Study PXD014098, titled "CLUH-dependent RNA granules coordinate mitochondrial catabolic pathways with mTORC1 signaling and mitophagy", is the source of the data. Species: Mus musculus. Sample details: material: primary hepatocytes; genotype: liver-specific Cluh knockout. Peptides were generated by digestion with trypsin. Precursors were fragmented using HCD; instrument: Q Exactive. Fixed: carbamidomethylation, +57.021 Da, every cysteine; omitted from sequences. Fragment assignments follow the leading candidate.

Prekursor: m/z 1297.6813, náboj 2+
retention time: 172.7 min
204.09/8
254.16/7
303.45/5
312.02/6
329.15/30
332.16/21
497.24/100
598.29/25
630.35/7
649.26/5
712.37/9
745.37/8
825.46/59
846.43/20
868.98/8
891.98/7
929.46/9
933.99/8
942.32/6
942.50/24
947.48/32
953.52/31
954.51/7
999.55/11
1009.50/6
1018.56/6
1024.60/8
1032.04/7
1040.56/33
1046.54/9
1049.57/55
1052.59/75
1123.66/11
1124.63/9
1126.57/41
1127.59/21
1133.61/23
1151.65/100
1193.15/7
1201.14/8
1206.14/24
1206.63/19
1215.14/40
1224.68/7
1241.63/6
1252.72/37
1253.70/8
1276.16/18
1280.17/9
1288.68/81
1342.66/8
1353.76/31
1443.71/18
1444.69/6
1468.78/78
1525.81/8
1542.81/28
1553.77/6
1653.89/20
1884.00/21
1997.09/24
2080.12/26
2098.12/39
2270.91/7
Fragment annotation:
m/z 254.16: b2
m/z 329.15: y2
m/z 332.16: int PAY
m/z 497.24: y4
m/z 598.29: y5
m/z 712.37: b7
m/z 825.46: b8
m/z 868.98: b17-H2O++
m/z 933.99: b18-NH3++
m/z 942.50: b18++
m/z 953.52: b9
m/z 1024.60: a10
m/z 1040.56: b20-H2O++
m/z 1049.57: b20++
m/z 1052.59: b10
m/z 1123.66: a11
m/z 1126.57: y10
m/z 1133.61: b22++
m/z 1151.65: b11
m/z 1206.14: b23-H2O++
m/z 1206.63: b23-NH3++
m/z 1215.14: b23++
m/z 1252.72: b12
m/z 1288.68: prec-H2O++
m/z 1342.66: y12
m/z 1353.76: b13
m/z 1443.71: y13
m/z 1468.78: b14
m/z 1525.81: b15
m/z 1653.89: b16
m/z 1884.00: b18
m/z 1997.09: b19
m/z 2080.12: b20-H2O
m/z 2098.12: b20
Match: RPNSGSLIQVVTTDGKTELTPAYF - near certain
Mods: none
Elemental formula: C115H184N30O38
Monoisotopic mass: 2593.3388 Da
Mass error: +3.6 ppm
Matched intensity: 79%
Bond coverage: 16 of 23
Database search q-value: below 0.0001
Protein: Dihydropteridine reductase (Qdpr, Q8BVI4)
Residues: 218-241
Order not fixed by the main ion series: R1-P2, N3-L7, T17-E18, P21-A22